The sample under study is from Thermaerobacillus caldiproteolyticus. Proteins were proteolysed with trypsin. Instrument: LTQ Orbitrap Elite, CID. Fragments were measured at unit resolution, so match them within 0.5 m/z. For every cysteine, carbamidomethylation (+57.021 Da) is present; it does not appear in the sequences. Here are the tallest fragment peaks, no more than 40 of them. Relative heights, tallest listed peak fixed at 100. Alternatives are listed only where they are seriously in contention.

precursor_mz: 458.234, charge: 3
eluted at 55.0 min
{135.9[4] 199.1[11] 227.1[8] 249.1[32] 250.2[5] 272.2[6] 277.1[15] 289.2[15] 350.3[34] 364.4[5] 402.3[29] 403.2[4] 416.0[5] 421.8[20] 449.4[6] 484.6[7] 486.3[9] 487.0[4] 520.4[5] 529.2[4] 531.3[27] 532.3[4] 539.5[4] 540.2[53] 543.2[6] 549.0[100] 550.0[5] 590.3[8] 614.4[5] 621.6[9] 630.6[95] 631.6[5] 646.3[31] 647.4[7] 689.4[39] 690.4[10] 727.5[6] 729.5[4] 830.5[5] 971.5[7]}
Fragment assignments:
  289.2 y2 +NR
  402.3 y3 +I
  531.3 y4 +E
  646.3 y5 +D
  830.5 y7 +AL
  416.0 y7^2
  549.0 y9^2 +EH
  630.6 y10^2 +Y
  277.1 b2 +LY
  543.2 b4 +EH
  614.4 b5 +A
  727.5 b6 +L
  364.4 b6^2
  421.8 b7^2 +D
  971.5 b8 +E
  486.3 b8^2
  621.6 y10-H2O^2
  249.1 a2
  403.2 y3 M+1
  532.3 y4 M+1
  647.4 y5 M+1
Suggested sequence: LYEHALDEINR - very strong, 99%
Modified residues: none; Elemental formula: C60H93N17O20; Calculated monoisotopic mass: 1371.6783 Da; Matched intensity: 66%; Cleavages seen: 8 of 10; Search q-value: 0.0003; Protein: Oligopeptidase F (HNR31_001708, A0A7V9Z6F6); Residues: 141-151; Taxon: Thermaerobacillus caldiproteolyticus; Measured neutral mass: 1371.680 Da